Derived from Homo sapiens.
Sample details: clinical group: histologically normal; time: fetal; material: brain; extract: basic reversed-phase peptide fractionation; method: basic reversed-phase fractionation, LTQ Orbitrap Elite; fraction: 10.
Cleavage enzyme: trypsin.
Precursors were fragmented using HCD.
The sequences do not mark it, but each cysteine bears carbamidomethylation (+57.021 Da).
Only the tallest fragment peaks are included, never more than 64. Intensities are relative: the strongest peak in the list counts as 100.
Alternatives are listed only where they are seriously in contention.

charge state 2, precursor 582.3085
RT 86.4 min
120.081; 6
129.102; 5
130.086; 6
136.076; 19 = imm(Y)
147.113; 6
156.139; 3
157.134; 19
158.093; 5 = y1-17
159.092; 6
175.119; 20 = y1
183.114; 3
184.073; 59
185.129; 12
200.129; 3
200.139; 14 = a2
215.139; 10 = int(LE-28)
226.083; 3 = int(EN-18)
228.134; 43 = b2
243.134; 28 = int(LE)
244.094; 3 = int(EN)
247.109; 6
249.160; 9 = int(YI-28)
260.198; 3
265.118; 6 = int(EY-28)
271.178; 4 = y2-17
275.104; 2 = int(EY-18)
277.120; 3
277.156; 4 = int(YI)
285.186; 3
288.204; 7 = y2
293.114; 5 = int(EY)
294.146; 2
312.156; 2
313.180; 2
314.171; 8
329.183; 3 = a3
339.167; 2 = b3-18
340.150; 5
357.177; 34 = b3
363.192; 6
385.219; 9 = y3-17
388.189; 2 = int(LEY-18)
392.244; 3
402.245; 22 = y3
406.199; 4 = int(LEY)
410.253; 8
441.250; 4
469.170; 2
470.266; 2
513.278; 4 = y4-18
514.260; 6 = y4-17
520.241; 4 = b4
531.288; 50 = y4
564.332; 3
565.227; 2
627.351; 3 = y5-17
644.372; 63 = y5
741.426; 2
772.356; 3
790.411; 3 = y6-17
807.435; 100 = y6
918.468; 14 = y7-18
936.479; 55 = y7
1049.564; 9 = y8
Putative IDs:
1) (carb)-ALEYIENLR (confidence 99%)
PTMs: carbamylation on the N-terminus
Calculated monoisotopic mass: 1162.5982 Da
Error: +3.6 ppm
Cleavages seen: 8 of 8
Source protein: Secretogranin-2 (SCG2, P13521)
Species: Homo sapiens
Measured neutral mass: 1162.602 Da
Order not shown by the fragments: none